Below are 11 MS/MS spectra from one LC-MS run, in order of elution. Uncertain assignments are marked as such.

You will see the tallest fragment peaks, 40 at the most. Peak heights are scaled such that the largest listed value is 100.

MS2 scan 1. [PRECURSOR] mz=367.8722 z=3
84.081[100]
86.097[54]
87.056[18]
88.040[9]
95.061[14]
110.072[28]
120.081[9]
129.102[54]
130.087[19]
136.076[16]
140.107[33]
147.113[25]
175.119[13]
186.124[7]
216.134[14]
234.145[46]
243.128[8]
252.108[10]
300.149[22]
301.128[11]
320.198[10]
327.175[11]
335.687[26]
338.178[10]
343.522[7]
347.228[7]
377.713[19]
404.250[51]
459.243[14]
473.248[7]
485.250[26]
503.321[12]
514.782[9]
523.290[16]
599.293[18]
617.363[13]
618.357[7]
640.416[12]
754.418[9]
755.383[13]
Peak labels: [(147.113, "y1 +K"), (234.145, "y2 +S"), (347.228, "y3 +L"), (404.250, "y4 +G"), (503.321, "y5 +V"), (617.363, "y6 +N"), (754.418, "y7 +H"), (377.713, "y7²⁺"), (459.243, "y8²⁺ +Y"), (485.250, "b3 +(prop)-KYH"), (243.128, "b3²⁺"), (599.293, "b4 +N"), (300.149, "b4²⁺"), (755.383, "b6 +VG"), (129.102, "y1-H2O"), (130.087, "y1-NH3"), (216.134, "y2-H2O"), (320.198, "a2"), (252.108, "int(HN)"), (301.128, "int(YH)"), (84.081, "immonium K-NH3"), (86.097, "immonium L/I"), (87.056, "immonium N"), (110.072, "immonium H"), (136.076, "immonium Y")]
Potential peptides:
- (prop)-KYHNVGLSK: tentative, 45%
- K(prop)YHNVGLSK: tentative, 40%
Protein match: Heterogeneous nuclear ribonucleoprotein D0 (HNRNPD, Q14103)

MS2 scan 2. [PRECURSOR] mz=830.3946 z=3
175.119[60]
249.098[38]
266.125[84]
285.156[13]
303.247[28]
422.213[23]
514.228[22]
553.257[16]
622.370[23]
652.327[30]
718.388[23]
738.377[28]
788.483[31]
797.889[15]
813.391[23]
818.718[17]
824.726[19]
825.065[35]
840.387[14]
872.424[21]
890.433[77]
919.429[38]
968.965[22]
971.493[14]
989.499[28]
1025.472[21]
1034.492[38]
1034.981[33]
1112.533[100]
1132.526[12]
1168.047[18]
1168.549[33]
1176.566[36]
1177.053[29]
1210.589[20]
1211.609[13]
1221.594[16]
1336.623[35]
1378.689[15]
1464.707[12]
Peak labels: [(175.119, "y1 +R"), (718.388, "y6"), (890.433, "y8 +GD"), (989.499, "y9 +V"), (1221.594, "y11 +S(-h2o)Y"), (1336.623, "y12 +D"), (1464.707, "y13 +K"), (919.429, "y17²⁺"), (968.965, "y18²⁺ +V"), (1034.492, "y19²⁺ +M"), (1112.533, "y21²⁺ +GV"), (1176.566, "y22²⁺ +Q"), (266.125, "b2 +HQ"), (422.213, "b4 +GV"), (553.257, "b5 +M"), (652.327, "b6 +V"), (840.387, "b8 +GM"), (1025.472, "b10 +GQ"), (872.424, "y8-H2O"), (971.493, "y9-H2O"), (1168.047, "y22-NH3²⁺"), (249.098, "b2-NH3"), (824.726, "prec-NH3³⁺"), (285.156, "int(QGV)"), (825.065, "prec-NH3³⁺ iso1"), (1168.549, "y22-NH3²⁺ iso1")]
Potential peptides:
- HQGVMVGMGQKDS(-h2o)YVGDEAQSKR: fair, 65%
- HQGVMVGMGQKDSYVGD(-h2o)EAQSKR: speculative, 15%
- other: speculative, 20%

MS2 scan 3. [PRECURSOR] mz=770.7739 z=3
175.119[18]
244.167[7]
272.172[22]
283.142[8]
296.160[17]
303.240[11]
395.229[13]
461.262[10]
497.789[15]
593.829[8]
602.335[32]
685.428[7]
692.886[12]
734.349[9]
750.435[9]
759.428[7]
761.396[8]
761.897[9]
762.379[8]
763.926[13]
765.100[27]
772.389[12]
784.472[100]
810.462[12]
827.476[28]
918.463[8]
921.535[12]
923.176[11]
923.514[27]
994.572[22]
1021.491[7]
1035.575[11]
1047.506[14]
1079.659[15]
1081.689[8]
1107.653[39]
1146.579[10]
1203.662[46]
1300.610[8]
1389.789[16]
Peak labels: [(175.119, "y1 +R"), (784.472, "y7"), (921.535, "y8 +H"), (461.262, "y8²⁺"), (1035.575, "y9 +N"), (1203.662, "y11 +PA"), (602.335, "y11²⁺"), (994.572, "b8"), (497.789, "b8²⁺"), (1107.653, "b9 +L"), (1389.789, "b12 +PAN"), (763.926, "b13²⁺ +H"), (593.829, "y11-NH3²⁺"), (1079.659, "a9"), (765.100, "prec-NH3³⁺"), (283.142, "int(PAN)")]
Potential peptides:
- QVRPVTEK(prop)LPANHPLLTGQR: tentative, 40%
- other: tentative, 60%

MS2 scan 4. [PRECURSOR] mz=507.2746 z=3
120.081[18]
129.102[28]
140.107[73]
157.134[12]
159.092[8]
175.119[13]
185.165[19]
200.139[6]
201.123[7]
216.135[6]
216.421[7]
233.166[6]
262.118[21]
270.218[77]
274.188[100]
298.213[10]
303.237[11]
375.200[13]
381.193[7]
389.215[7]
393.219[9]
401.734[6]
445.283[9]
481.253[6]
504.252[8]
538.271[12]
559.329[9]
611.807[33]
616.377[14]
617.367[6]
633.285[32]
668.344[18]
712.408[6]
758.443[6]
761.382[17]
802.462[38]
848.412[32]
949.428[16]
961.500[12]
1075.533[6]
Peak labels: [(175.119, "y1 +R"), (274.188, "y2 +V"), (389.215, "y3 +D"), (633.285, "y5 +ED"), (761.382, "y6 +K"), (381.193, "y6²⁺"), (848.412, "y7 +S"), (961.500, "y8 +L"), (481.253, "y8²⁺"), (1075.533, "y9 +N"), (538.271, "y9²⁺"), (611.807, "y10²⁺ +F"), (668.344, "y11²⁺ +L"), (298.213, "b2 +K(prop)L"), (445.283, "b3 +F"), (559.329, "b4 +N"), (157.134, "a1"), (270.218, "a2"), (201.123, "int(LS)"), (216.135, "int(SK)"), (262.118, "int(FN)"), (375.200, "int(LFN)"), (120.081, "immonium F")]
Potential peptides:
- K(prop)LFNLSKEDDVR: good, 85%
- other: speculative, 15%
Modifications: propionylation on K1; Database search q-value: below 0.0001; Protein match: Small ribosomal subunit protein eS6 (RPS6, P62753)

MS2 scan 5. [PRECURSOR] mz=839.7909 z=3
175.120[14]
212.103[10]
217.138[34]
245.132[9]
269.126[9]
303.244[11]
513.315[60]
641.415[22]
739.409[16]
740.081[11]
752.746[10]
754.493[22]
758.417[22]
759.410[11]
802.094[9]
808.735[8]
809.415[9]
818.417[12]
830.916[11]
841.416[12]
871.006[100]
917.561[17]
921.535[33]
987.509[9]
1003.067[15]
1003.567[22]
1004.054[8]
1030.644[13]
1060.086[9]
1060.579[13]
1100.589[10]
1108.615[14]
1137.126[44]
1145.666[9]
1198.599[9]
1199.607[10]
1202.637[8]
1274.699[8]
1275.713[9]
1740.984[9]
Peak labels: [(175.120, "y1 +R"), (513.315, "y4 +PIQ"), (641.415, "y5 +K"), (754.493, "y6 +L"), (917.561, "y7 +Y"), (1030.644, "y8 +L"), (1145.666, "y9 +D"), (1274.699, "y10 +E"), (1740.984, "y14"), (871.006, "y14²⁺"), (921.535, "y15²⁺ +T"), (1003.067, "y16²⁺ +Y"), (1060.086, "y17²⁺ +N"), (1108.615, "y18²⁺ +P"), (739.409, "y18³⁺"), (1137.126, "y19²⁺ +G"), (758.417, "y19³⁺"), (1202.637, "y20²⁺ +M"), (802.094, "y20³⁺"), (245.132, "b2 +IM"), (217.138, "a2"), (212.103, "int(PN)"), (269.126, "int(GPN)"), (1003.567, "y16²⁺ iso1"), (1060.579, "y17²⁺ iso1"), (1275.713, "y10 iso1")]
Potential peptides:
- IMGPNYTPGK(prop)KEDLYLKPIQR: tentative, 45%
- IMGPNYTPGKK(prop)EDLYLKPIQR: tentative, 40%
Protein match: Elongation factor 2 (EEF2, P13639)

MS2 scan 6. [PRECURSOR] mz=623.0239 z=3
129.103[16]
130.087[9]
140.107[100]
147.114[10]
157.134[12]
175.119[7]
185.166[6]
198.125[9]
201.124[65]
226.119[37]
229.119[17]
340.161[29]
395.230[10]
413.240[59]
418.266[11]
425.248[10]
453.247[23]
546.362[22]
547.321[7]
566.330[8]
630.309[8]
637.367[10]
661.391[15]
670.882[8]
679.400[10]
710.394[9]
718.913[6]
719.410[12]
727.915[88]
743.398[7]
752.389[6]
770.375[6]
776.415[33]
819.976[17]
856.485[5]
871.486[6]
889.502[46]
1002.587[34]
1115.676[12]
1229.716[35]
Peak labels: [(147.114, "y1 +K"), (418.266, "y4 +GTI"), (546.362, "y5 +K"), (661.391, "y6 +D"), (776.415, "y7 +D"), (889.502, "y8 +I"), (1002.587, "y9 +L"), (1115.676, "y10 +L"), (1229.716, "y11 +N"), (727.915, "y13²⁺ +PQ"), (819.976, "y14²⁺ +K(prop)"), (229.119, "b2 +DL"), (413.240, "b3 +K(prop)"), (752.389, "b6 +PQN"), (129.103, "y1-H2O"), (130.087, "y1-NH3"), (871.486, "y8-H2O"), (670.882, "y12-NH3²⁺"), (718.913, "y13-H2O²⁺"), (719.410, "y13-NH3²⁺"), (395.230, "b3-H2O"), (201.124, "a2"), (198.125, "int(PQ-CO)"), (226.119, "int(PQ)"), (340.161, "int(PQN)"), (453.247, "int(PQNL)"), (566.330, "int(PQNLL)")]
Potential peptides:
- DLK(prop)PQNLLIDDKGTIK: good, 90%
Modifications: propionylation on K3; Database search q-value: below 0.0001; Protein match: Cyclin-dependent kinase 1 (CDK1, P06493)

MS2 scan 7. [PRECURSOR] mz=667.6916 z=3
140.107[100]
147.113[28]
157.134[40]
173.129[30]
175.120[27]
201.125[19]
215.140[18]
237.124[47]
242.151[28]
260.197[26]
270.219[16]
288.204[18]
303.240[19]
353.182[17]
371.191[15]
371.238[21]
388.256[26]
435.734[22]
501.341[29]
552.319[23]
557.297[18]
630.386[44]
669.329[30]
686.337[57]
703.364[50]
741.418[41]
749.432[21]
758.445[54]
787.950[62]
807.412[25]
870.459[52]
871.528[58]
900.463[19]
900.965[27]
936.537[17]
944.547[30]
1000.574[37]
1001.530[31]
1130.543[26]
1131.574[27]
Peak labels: [(147.113, "y1 +K"), (260.197, "y2 +L"), (388.256, "y3 +Q"), (501.341, "y4 +I"), (630.386, "y5 +E"), (758.445, "y6 +Q"), (871.528, "y7 +L"), (1000.574, "y8 +E"), (557.297, "b5"), (686.337, "b6 +E"), (870.459, "b7 +K(prop)"), (435.734, "b7²⁺"), (1130.543, "b9 +ME"), (807.412, "b13²⁺"), (741.418, "y6-NH3"), (900.463, "y14-NH3²⁺"), (157.134, "a2"), (242.151, "int(LQ)"), (353.182, "int(ELQ-H2O)"), (371.191, "int(ELQ)"), (900.965, "y14-NH3²⁺ iso1")]
Potential peptides:
- ALKDEEK(prop)MELQEIQLK: good, 90%
Modifications: propionylation on K7; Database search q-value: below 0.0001; Protein match: Tropomyosin alpha-3 chain (TPM3, P06753)

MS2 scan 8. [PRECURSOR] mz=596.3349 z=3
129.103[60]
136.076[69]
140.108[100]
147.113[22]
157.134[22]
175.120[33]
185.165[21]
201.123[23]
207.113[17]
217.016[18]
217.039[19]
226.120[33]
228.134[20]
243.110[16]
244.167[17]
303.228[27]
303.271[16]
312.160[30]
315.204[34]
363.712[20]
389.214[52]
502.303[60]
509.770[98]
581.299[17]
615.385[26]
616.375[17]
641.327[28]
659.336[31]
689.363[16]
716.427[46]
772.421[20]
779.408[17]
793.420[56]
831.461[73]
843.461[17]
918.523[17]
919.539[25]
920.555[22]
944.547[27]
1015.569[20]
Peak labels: [(147.113, "y1 +K"), (389.214, "y3 +NQ"), (502.303, "y4 +I"), (615.385, "y5 +I"), (716.427, "y6 +T"), (831.461, "y7 +D"), (944.547, "y8 +I"), (1015.569, "y9 +A"), (659.336, "b6"), (772.421, "b7 +I"), (843.461, "b8 +A"), (129.103, "y1-H2O"), (641.327, "b6-H2O")]
Potential peptides:
- QTGK(prop)TSIAIDTIINQK: fair, 80%
- other: speculative, 20%

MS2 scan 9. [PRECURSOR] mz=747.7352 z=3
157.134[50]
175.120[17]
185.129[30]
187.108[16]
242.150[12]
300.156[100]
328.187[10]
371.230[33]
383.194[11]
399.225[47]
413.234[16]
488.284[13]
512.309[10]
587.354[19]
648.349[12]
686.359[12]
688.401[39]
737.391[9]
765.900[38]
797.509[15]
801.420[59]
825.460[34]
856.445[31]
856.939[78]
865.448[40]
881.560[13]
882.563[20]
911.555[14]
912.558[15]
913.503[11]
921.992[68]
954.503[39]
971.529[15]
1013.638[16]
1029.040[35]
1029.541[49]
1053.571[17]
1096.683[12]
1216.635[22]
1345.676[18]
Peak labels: [(175.120, "y1 +R"), (488.284, "y3 +K(prop)E"), (587.354, "y4 +V"), (688.401, "y5 +T"), (825.460, "y6 +H"), (413.234, "y6²⁺"), (954.503, "y7 +E"), (1053.571, "y8 +V"), (1216.635, "y9 +Y"), (1345.676, "y10 +E"), (737.391, "y11²⁺ +K"), (765.900, "y12²⁺ +G"), (801.420, "y13²⁺ +A"), (865.448, "y14²⁺ +Q"), (921.992, "y15²⁺ +I"), (971.529, "y16²⁺ +V"), (1029.040, "y17²⁺ +D"), (686.359, "y17³⁺"), (185.129, "b2 +AL"), (300.156, "b3 +D"), (399.225, "b4 +V"), (512.309, "b5 +I"), (856.445, "y14-H2O²⁺"), (856.939, "y14-NH3²⁺"), (157.134, "a2"), (371.230, "a4"), (242.150, "int(IQ)"), (328.187, "int(LDV)"), (1029.541, "y17²⁺ iso1")]
Potential peptides:
- ALDVIQAGKEYVEHTVK(prop)ER: good, 90%
Modifications: propionylation on K17; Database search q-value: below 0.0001; Protein match: DnaJ homolog subfamily C member 8 (DNAJC8, O75937)

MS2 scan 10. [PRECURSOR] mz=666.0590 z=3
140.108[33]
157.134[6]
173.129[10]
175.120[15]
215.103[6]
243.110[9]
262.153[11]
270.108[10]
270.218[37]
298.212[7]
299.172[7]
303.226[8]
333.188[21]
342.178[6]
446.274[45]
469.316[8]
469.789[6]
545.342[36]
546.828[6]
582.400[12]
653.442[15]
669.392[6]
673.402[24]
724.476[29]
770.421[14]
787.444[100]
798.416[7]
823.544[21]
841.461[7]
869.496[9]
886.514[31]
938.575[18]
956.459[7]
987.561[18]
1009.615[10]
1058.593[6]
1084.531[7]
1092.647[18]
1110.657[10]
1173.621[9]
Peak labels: [(175.120, "y1 +R"), (262.153, "y2 +S"), (333.188, "y3 +A"), (446.274, "y4 +L"), (545.342, "y5 +V"), (673.402, "y6 +Q"), (787.444, "y7 +N"), (886.514, "y8 +V"), (987.561, "y9 +T"), (1058.593, "y10 +A"), (1173.621, "y11 +D"), (469.316, "b4"), (582.400, "b5 +L"), (653.442, "b6 +A"), (724.476, "b7 +A"), (823.544, "b8 +V"), (938.575, "b9 +D"), (469.789, "b9²⁺"), (1009.615, "b10 +A"), (1110.657, "b11 +T"), (770.421, "y7-NH3"), (869.496, "y8-NH3"), (1092.647, "b11-H2O"), (546.828, "b11-H2O²⁺"), (215.103, "int(VD)"), (243.110, "int(NQ)"), (270.218, "int(K(prop)L-CO)"), (298.212, "int(K(prop)L)"), (342.178, "int(VNQ)")]
Potential peptides:
- GKVK(prop)LAAVDATVNQVLASR: fair, 65%
- GK(prop)VKLAAVDATVNQVLASR: speculative, 25%
Protein match: Protein disulfide-isomerase A6 (PDIA6, Q15084)

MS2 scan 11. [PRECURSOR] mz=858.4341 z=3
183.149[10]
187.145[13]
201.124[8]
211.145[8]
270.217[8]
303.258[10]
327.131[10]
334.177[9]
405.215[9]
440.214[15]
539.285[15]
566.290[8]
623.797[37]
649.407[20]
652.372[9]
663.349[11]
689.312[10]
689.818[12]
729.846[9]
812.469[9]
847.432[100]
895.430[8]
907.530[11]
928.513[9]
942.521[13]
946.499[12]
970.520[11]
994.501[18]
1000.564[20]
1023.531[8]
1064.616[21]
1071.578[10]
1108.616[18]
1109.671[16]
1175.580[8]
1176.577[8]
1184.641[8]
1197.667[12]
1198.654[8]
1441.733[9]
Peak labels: [(566.290, "y4"), (663.349, "y5 +P"), (847.432, "y7 +PS"), (946.499, "y8 +V"), (1175.580, "y10 +ND"), (623.797, "y11²⁺ +A"), (327.131, "b3 +DPN"), (440.214, "b4 +I"), (539.285, "b5 +V"), (652.372, "b6 +I"), (907.530, "b8 +AK(prop)"), (994.501, "b19-H2O²⁺"), (1176.577, "y10 iso1")]
Potential peptides:
- DPNIVIAK(prop)MDATANDVPSPYEVR via the M+2 peak: good, 90%
Modifications: propionylation on K8; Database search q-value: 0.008; Protein match: Protein disulfide-isomerase A3 (PDIA3, P30101)

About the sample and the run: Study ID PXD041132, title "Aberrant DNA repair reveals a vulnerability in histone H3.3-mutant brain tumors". The sample is from Homo sapiens. The study asks how pediatric glioma histone H3.3 mutations (K27M, G34R, G34V) affect histone modifications alongside aberrant DNA repair. U2OS cells expressing SNAP-tagged wild-type or mutant H3.3 were extracted, and histone bands were profiled for post-translational modifications by label-free LC-MS/MS, with solvent blanks included. The proteins were cleaved with trypsin. Recorded with HCD fragmentation (instrument: Q Exactive HF).